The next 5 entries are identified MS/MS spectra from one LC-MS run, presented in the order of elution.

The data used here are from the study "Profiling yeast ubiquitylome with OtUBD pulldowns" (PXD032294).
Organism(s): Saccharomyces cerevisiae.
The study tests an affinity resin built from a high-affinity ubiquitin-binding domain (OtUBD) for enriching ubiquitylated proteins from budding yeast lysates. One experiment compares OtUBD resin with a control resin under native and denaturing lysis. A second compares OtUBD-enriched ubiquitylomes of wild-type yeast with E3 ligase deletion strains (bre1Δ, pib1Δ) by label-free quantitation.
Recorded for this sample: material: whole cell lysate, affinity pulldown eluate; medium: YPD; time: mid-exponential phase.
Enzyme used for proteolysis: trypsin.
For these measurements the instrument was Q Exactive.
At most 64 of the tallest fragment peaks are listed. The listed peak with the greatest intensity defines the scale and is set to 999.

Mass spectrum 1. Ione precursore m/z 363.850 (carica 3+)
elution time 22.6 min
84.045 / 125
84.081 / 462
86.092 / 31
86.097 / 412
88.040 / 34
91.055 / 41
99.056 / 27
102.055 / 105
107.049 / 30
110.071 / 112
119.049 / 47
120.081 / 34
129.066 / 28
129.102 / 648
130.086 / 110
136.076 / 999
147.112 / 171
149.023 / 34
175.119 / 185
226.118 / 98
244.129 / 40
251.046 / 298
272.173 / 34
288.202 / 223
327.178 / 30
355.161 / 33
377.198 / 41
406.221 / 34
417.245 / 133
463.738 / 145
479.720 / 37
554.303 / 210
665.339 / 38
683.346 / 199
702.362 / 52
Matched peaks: 84.045 (immonium E-H2O) | 84.081 (immonium K-NH3) | 86.097 (immonium L/I) | 88.040 (immonium D) | 102.055 (immonium E) | 110.071 (immonium H) | 136.076 (immonium Y) | 175.119 (y1) | 244.129 (internal DK) | 288.202 (y2) | 406.221 (y6 2+) | 417.245 (y3) | 463.738 (y7 2+) | 554.303 (y4) | 665.339 (y5-H2O) | 683.346 (y5)
Likeliest peptide: YDKEHQ(deam)IR (prob. 99%)
Mods: deamidation on Q6
Share of listed intensity explained: 65%
Backbone bonds with an ion: 7 of 7
Measured neutral mass: 1088.528 Da

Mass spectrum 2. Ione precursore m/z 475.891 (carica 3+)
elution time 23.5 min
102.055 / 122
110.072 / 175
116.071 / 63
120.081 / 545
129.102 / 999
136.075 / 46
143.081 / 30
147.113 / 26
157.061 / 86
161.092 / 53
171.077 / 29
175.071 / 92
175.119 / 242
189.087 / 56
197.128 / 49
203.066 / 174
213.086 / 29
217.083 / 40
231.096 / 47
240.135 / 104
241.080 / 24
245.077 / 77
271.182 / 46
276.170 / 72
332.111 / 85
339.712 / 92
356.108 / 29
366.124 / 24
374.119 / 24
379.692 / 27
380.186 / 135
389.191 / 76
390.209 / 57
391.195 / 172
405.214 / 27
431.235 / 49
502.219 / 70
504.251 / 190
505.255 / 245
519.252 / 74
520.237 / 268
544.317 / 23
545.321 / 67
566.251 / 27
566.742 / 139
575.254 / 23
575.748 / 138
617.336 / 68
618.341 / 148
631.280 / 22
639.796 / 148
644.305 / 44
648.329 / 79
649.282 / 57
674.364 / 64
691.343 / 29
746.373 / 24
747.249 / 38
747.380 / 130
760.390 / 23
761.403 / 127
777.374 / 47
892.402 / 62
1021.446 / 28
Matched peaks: 102.055 (immonium E) | 120.081 (immonium F) | 175.119 (y1) | 276.170 (b2) | 356.108 (internal EED-H2O) | 374.119 (internal EED) | 380.186 (y6-H2O 2+) | 389.191 (y6 2+) | 391.195 (y3) | 405.214 (b3) | 520.237 (y4) | 566.742 (y9-H2O 2+) | 575.748 (y9 2+) | 631.280 (b5-H2O) | 639.796 (y10 2+) | 648.329 (y5) | 649.282 (b5) | 777.374 (y6) | 892.402 (y7) | 1021.446 (y8)
Likeliest peptide: FKEEDEKESQ(deam)R (prob. 90%)
Mods: deamidation on Q10
Share of listed intensity explained: 38%
Backbone bonds with an ion: 9 of 10
Measured neutral mass: 1424.651 Da

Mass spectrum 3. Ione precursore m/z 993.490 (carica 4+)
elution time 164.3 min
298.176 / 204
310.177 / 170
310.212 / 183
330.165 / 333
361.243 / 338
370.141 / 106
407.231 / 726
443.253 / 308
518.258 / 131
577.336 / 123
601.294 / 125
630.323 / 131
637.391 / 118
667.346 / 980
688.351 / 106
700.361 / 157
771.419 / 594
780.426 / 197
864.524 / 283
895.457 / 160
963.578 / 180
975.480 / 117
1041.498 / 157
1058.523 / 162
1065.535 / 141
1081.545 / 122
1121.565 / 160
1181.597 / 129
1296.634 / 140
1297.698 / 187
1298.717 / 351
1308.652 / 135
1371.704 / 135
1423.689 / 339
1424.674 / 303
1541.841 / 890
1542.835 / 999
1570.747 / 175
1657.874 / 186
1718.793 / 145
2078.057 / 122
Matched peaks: 298.176 (internal PVT) | 310.177 (y2) | 407.231 (y3) | 630.323 (b6) | 667.346 (y5) | 780.426 (y6) | 895.457 (y7) | 1041.498 (b10-NH3) | 1058.523 (b10) | 1308.652 (y11) | 1371.704 (b13) | 1423.689 (y12) | 1570.747 (y13)
Likeliest peptide: SLGMIQSINNIEAYPVTGYTVFFN(deam)GEQVDIPYPYK via the M+2 peak (prob. 90%)
Mods: deamidation on N24
Share of listed intensity explained: 34%
Backbone bonds with an ion: 11 of 34
Measured neutral mass: 3969.931 Da (M+2 peak)

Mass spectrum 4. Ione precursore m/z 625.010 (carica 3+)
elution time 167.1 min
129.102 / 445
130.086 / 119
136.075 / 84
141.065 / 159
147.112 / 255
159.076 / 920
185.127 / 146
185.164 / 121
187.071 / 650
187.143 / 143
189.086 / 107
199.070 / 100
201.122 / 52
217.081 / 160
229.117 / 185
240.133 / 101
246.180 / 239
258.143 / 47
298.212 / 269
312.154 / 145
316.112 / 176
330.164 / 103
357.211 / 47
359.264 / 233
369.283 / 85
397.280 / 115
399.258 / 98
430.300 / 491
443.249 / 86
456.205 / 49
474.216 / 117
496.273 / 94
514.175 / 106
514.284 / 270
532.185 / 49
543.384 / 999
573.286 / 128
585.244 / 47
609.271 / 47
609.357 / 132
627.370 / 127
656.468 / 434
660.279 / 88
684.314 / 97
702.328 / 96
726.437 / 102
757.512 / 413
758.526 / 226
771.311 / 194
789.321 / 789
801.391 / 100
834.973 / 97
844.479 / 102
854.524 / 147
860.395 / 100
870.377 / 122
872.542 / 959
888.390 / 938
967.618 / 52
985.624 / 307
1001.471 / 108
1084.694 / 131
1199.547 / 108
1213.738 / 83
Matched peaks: 129.102 (y1-H2O) | 130.086 (y1-NH3) | 147.112 (y1) | 159.076 (a2) | 185.127 (internal LA) | 187.071 (b2) | 189.086 (internal ES-CO) | 199.070 (internal ES-H2O) | 201.122 (internal EV-CO) | 217.081 (internal ES) | 229.117 (internal EV) | 240.133 (internal EK-H2O) | 246.180 (y2) | 258.143 (internal EK) | 298.212 (internal ILA) | 312.154 (internal IDT-H2O) | 316.112 (b3) | 330.164 (internal IDT) | 357.211 (internal KEV) | 359.264 (y3) | 397.280 (internal LALV) | 399.258 (internal TILA) | 430.300 (y4) | 443.249 (internal IDTI) | 474.216 (internal ESEK) | 514.175 (b5-H2O) | 532.185 (b5) | 543.384 (y5) | 609.271 (b11 2+) | 656.468 (y6) | 660.279 (b6) | 757.512 (y7) | 771.311 (b7-H2O) | 789.321 (b7) | 834.973 (y15-H2O 2+) | 854.524 (y8-H2O) | 860.395 (a8) | 870.377 (b8-H2O) | 872.542 (y8) | 888.390 (b8) | 967.618 (y9-H2O) | 985.624 (y9) | 1001.471 (b9) | 1084.694 (y10) | 1199.547 (b11-H2O) | 1213.738 (y11)
Likeliest peptide: DAESEKEVIDTILALVK (prob. 99%)
Mods: none
Share of listed intensity explained: 84%
Backbone bonds with an ion: 14 of 16
Measured neutral mass: 1872.008 Da

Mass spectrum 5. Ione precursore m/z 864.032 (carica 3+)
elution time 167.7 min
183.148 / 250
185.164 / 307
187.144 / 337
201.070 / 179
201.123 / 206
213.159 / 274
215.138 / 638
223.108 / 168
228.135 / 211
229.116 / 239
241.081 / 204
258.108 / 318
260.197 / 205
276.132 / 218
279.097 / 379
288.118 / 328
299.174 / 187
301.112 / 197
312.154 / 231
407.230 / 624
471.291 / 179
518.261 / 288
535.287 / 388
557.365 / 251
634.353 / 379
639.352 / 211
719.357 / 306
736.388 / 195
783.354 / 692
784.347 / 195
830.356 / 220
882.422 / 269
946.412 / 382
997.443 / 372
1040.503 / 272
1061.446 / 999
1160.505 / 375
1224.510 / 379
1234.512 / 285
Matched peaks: 187.144 (a2) | 215.138 (b2) | 228.135 (internal VQ) | 258.108 (internal QE) | 260.197 (y2) | 276.132 (internal FQ) | 279.097 (internal DY) | 407.230 (y3) | 471.291 (y4-CH4SO) | 518.261 (y4-NH3) | 535.287 (y4) | 634.353 (y5) | 719.357 (y6-CH4SO) | 783.354 (y6) | 830.356 (b7) | 882.422 (y7-CH4SO) | 946.412 (y7) | 997.443 (y8-CH4SO) | 1061.446 (y8) | 1160.505 (y9-CH4SO) | 1224.510 (y9) | 1234.512 (b10)
Likeliest peptide: ITYSSDYFQEMYDYC(mmts)VQM(ox)IK via the M+1 peak (prob. 99%)
Mods: methylthio (MMTS) blocking on C15 and oxidation on M18
Share of listed intensity explained: 68%
Backbone bonds with an ion: 11 of 19
Measured neutral mass: 2589.074 Da (M+1 peak)